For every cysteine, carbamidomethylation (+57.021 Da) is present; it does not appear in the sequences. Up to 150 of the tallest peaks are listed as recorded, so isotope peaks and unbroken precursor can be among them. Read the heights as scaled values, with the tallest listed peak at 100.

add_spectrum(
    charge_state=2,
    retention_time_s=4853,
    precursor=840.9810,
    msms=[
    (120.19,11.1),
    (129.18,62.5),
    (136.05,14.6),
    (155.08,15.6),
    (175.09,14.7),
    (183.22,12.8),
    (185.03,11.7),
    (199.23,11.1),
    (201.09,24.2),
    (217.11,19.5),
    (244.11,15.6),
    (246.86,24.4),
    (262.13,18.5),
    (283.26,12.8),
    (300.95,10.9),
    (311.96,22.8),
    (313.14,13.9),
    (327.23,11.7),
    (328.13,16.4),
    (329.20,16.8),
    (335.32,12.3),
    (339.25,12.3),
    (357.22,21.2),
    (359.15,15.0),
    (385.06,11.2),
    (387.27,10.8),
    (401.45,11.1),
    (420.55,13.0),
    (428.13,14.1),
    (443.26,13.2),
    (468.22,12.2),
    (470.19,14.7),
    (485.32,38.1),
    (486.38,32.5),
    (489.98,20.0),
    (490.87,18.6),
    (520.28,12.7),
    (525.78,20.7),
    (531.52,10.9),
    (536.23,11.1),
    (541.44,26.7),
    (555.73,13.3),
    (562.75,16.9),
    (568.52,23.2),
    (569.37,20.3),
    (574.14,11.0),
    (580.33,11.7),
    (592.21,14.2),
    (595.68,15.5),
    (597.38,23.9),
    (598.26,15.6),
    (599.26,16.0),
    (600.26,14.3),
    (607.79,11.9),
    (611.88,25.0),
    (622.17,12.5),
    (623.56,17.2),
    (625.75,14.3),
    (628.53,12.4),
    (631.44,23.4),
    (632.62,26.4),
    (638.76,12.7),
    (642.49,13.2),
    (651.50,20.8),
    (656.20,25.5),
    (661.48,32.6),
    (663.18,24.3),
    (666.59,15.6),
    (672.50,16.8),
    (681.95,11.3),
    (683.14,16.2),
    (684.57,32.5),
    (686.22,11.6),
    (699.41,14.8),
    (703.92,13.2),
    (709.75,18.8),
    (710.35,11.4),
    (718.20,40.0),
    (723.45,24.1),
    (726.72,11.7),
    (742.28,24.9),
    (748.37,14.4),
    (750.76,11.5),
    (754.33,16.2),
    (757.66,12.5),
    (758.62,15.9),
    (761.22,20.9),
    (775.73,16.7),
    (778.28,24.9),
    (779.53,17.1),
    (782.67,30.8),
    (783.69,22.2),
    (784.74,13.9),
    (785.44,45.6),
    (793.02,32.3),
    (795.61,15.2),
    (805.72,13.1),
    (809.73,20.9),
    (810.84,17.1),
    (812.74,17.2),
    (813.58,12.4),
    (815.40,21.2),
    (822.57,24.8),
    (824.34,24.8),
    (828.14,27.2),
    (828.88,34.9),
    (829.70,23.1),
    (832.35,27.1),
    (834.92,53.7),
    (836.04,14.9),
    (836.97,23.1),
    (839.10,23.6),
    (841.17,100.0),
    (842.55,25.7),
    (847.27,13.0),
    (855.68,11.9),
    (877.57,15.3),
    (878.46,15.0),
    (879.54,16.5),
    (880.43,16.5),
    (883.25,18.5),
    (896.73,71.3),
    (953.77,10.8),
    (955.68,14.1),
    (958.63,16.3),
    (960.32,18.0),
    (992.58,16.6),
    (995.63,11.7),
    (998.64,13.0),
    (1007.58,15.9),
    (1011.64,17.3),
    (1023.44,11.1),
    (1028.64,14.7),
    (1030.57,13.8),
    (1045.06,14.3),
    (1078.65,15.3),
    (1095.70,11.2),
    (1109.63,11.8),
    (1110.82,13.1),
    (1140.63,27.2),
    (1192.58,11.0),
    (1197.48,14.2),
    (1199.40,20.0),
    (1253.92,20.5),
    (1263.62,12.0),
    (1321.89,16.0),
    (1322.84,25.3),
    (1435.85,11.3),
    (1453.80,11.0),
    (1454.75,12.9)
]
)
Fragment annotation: a3 at 329.20; b3-H2O at 339.25; b3 at 357.22; b4 at 428.13; b5 at 541.44; a6 at 642.49; b12^2 at 661.48; y12^2 at 663.18; b13^2 at 718.20; y14-H2O^2 or y7-NH3 at 782.67; b7 at 785.44; precursor-H2O^2 at 832.35; y8 at 896.73; y9 at 1011.64; b10 at 1109.63; y10 at 1140.63; y11 at 1253.92; b12 at 1321.89; y13 at 1453.80
Interpretation: VKEALEDPARLVLDL (99%)
Matched intensity: 17%; Cleavages seen: 9 of 14; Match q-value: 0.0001; Neutral mass: 1679.947 Da

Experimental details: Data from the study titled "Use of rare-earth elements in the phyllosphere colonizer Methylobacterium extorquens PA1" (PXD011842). Biological source: Methylorubrum extorquens PA1. Sample details: strain: PA1; material: bacterial cells; setting: in planta (Arabidopsis thaliana phyllosphere). Proteins were cut into peptides with trypsin. Data were collected with HCD fragmentation on Orbitrap Fusion. Fragment tolerance: 0.5 m/z.